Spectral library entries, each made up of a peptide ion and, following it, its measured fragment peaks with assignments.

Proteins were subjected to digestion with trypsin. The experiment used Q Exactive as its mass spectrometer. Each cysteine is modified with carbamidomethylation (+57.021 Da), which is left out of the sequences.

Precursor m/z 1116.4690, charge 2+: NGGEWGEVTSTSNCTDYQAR
102.056 4 imm. E
136.076 7 imm. Y
159.092 57 imm. W
172.072 33 b2
175.119 34 y1
187.072 14 int GE
212.067 11 b3-NH3
228.135 7
229.095 27 b3
244.111 5 int WG
246.156 16 y2
259.124 6
286.139 3 int GEV
298.117 3 int EW-H2O
304.162 10
316.129 4 int EW
323.100 6
330.141 7 a4
340.127 3 b4-H2O
341.110 6 b4-NH3
356.125 8
358.136 35 b4
370.148 3
373.152 27 int GEW
374.215 15 y3
430.170 5
456.190 3
472.218 4 int WGEV
499.198 5
509.179 4
516.241 7
520.252 4 y4-NH3
527.187 3 b5-NH3
537.280 74 y4
544.211 6 b5
584.219 3
601.240 4 b6
652.306 6 y5
685.264 5
687.339 8
695.243 4
713.251 11 b7-NH3
730.282 7 b7
753.358 8 y6
913.386 8 y7
1015.467 6
1027.416 12
1114.463 29 y9
1196.193 4
1215.493 20
1216.518 8
1302.541 87 y11
1386.553 5 y12-NH3
1403.586 100 y12
1405.573 17
1502.671 27 y13
1503.656 15
1504.622 6
1632.687 8
1671.735 6
1688.677 26
1689.702 35
1873.870 6
2077.138 7
Estimated confidence: very strong

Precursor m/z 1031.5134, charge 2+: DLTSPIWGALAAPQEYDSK
112.845 2
115.087 4
120.081 9
129.102 5 y1-H2O
136.076 4 imm. Y
159.092 16 imm. W
171.077 13
183.149 30 int PI-CO
185.883 2
198.105 2
198.124 2 int PQ-CO
201.124 28 a2
211.144 15 int PI
213.088 3
219.149 8
226.119 18 int PQ
229.118 21 b2
229.154 2
234.145 15 y2
242.150 4 int GAL
247.143 4
262.403 3
267.153 2
268.128 4 int TSP-H2O
280.165 3 int SPI-H2O
286.140 4 int TSP
294.145 2
298.175 4 int SPI
312.155 16 b3-H2O
315.144 7 int WGA
315.925 2
330.166 7 b3
339.202 5
349.172 9 y3
355.160 16 int PQE
359.184 2
374.650 2
381.175 3
384.223 4
397.220 8 int PIW
399.187 13 b4-H2O
454.239 5
490.228 3
512.236 14 y4
518.226 4 int PQEY
525.280 9 int PIWGA
633.250 15 int PQEYD
638.375 2
641.277 9 y5
704.280 3
848.376 9 y7-H2O
850.379 3
866.388 100 y7
937.431 21 y8
938.423 15
1008.470 19 y9
1009.456 12
1121.538 7 y10
1249.604 18 y12
1250.586 17
1435.674 13 y13
1680.683 3
2010.243 3
Estimated confidence: very strong

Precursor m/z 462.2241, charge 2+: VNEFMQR
101.071 11 imm. Q
102.055 7 imm. E
104.053 5 imm. M
109.092 3
110.072 22
112.179 7
119.049 3
120.081 17 imm. F
124.077 3
127.087 5
129.066 2
129.103 31
130.086 17
136.076 81
143.118 5
147.113 21
158.092 6 y1-NH3
160.075 5
167.055 5
169.097 8
171.148 4
175.119 22 y1
178.087 20
186.087 16
193.097 5
197.092 5 b2-NH3
201.087 4
214.117 6 b2
216.098 3
216.135 5
223.108 100
251.104 5
260.107 3
260.197 12
278.115 5
286.152 6 y2-NH3
303.179 8 y2
315.130 26
359.029 52
359.265 7
414.195 4
434.217 17 y3
581.286 21 y4
646.406 5
673.387 13
692.312 7 y5-H2O
710.326 16 y5
714.489 4
755.336 5
824.367 38 y6
900.447 7
Estimated confidence: very strong

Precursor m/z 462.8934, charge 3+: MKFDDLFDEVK
102.056 3 imm. E
120.081 100 imm. F
129.103 49 y1-H2O
130.087 14 y1-NH3
136.076 1
147.113 23 y1
175.119 2
183.113 3
185.166 20
199.180 2
201.124 4
205.102 5
207.100 13
211.144 2
213.160 7
217.081 6 int DE-CO
217.098 3
217.134 4
226.155 4
227.175 3
228.171 1 y2-H2O
231.062 1 int DD
235.108 10 int FD-CO
244.166 27
245.077 17 int DE
245.128 2
246.181 20 y2
258.161 1
260.143 5 b2
263.104 26 int FD
311.180 4
326.244 1
344.147 3 int DDL
357.214 8 y3-H2O
359.029 5
375.224 4 y3
378.130 10 int FDD
391.194 1
391.238 2
392.146 16 int FDE
407.212 3 b3
419.190 2
443.733 1
445.207 2
488.222 2
488.287 15
490.253 21 y4
506.225 7 int KFDD
516.207 1
522.240 5 b4
534.222 3
574.295 2
590.302 1
601.373 3
619.307 2 y5-H2O
637.314 14 y5
714.458 6
813.519 1
1415.713 1
Estimated confidence: very strong

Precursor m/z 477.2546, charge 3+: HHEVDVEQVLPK
101.108 5 imm. K
102.056 35 imm. E
104.053 6
110.072 41 imm. H
115.087 44
120.082 12
127.087 8
129.066 7
129.103 66 y1-H2O
130.086 41 y1-NH3
136.076 30
143.082 20
143.118 34
145.098 23
147.113 60 y1
155.082 10
157.134 5
173.093 24
175.120 17
183.113 7
183.150 9
185.092 7
185.129 7
187.108 12
198.124 6
199.181 6
200.140 10
201.123 25
210.124 5
213.087 8
226.119 13
226.155 21 y2-H2O
228.135 6
229.118 9
230.150 7
240.098 19
244.130 5
244.166 100 y2
247.131 6 a2
248.161 28
258.102 27
267.109 12
275.126 59 b2
286.177 13
336.166 5
339.166 9 int VEQ-H2O
357.177 12 int VEQ
357.249 16 y3
386.158 47 b3-H2O
404.168 25 b3
411.226 31
423.198 8
475.244 39 a4
481.206 19 int HEVD
503.236 8 b4
524.311 18
537.317 8
567.351 7 y5-NH3
591.302 9
593.306 5
618.265 89 b5
637.395 17
708.428 8
717.332 8 b6
Estimated confidence: very strong